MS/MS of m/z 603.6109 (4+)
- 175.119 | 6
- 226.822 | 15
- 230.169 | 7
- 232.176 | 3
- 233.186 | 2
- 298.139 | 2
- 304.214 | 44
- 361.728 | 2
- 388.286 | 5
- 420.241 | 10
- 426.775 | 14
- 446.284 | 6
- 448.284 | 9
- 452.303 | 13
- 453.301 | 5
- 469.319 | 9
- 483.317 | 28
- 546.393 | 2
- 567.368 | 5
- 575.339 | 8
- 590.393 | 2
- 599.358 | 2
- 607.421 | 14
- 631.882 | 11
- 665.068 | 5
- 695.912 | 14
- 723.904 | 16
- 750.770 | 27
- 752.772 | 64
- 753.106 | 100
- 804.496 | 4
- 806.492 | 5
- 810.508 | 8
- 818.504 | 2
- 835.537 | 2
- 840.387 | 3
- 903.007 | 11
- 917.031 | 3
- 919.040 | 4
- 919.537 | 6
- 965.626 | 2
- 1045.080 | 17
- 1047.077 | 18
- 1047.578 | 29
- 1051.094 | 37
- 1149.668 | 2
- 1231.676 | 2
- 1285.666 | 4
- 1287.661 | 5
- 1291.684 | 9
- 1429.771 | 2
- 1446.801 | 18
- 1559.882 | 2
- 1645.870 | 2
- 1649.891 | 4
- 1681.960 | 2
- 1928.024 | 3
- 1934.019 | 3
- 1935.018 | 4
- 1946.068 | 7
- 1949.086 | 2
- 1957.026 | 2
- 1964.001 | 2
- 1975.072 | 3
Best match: [+304.2071]-DK[+304.2071]IPAEQWLDK[+304.2071]R, 99%
Mods: a TMTpro tag on the N-terminus, a TMTpro tag on K2 and a TMTpro tag on K11; Molecular formula: C91[13C]21H182N22[15N]6O29; Monoisotopic mass: 2410.4154 Da; Mass error: -0.4 ppm; Intensity explained: 32%; Bonds covered: 9 of 11; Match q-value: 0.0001; Precursor neutral mass: 2410.414 Da
Assigned peaks:
- 175.119 | 6 = y1
- 226.822 | 15 = n/a
- 230.169 | 7 = n/a
- 232.176 | 3 = n/a
- 233.186 | 2 = n/a
- 298.139 | 2 = PAE internal
- 304.214 | 44 = y2 2+
- 361.728 | 2 = y3 2+
- 388.286 | 5 = n/a
- 420.241 | 10 = b1
- 426.775 | 14 = b2 2+
- 446.284 | 6 = n/a
- 448.284 | 9 = n/a
- 452.303 | 13 = n/a
- 453.301 | 5 = n/a
- 469.319 | 9 = n/a
- 483.317 | 28 = b3 2+
- 546.393 | 2 = n/a
- 567.368 | 5 = n/a
- 575.339 | 8 = y6 2+
- 590.393 | 2 = y2-NH3
- 599.358 | 2 = p-NH3 4+
- 607.421 | 14 = y2
- 631.882 | 11 = b6 2+
- 665.068 | 5 = n/a
- 695.912 | 14 = b7 2+
- 723.904 | 16 = y9 2+
- 750.770 | 27 = n/a
- 752.772 | 64 = n/a
- 753.106 | 100 = n/a
- 804.496 | 4 = n/a
- 806.492 | 5 = n/a
- 810.508 | 8 = n/a
- 818.504 | 2 = y4-NH3
- 835.537 | 2 = y4
- 840.387 | 3 = n/a
- 903.007 | 11 = b10 2+
- 917.031 | 3 = n/a
- 919.040 | 4 = n/a
- 919.537 | 6 = n/a
- 965.626 | 2 = b3
- 1045.080 | 17 = n/a
- 1047.077 | 18 = n/a
- 1047.578 | 29 = n/a
- 1051.094 | 37 = n/a
- 1149.668 | 2 = y6
- 1231.676 | 2 = n/a
- 1285.666 | 4 = n/a
- 1287.661 | 5 = n/a
- 1291.684 | 9 = n/a
- 1429.771 | 2 = y9-NH3
- 1446.801 | 18 = y9
- 1559.882 | 2 = y10
- 1645.870 | 2 = n/a
- 1649.891 | 4 = n/a
- 1681.960 | 2 = n/a
- 1928.024 | 3 = n/a
- 1934.019 | 3 = n/a
- 1935.018 | 4 = n/a
- 1946.068 | 7 = n/a
- 1949.086 | 2 = n/a
- 1957.026 | 2 = n/a
- 1964.001 | 2 = n/a
- 1975.072 | 3 = n/a

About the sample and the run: Cleaved with trypsin. The mass spectrometer used for acquisition was Orbitrap Fusion Lumos.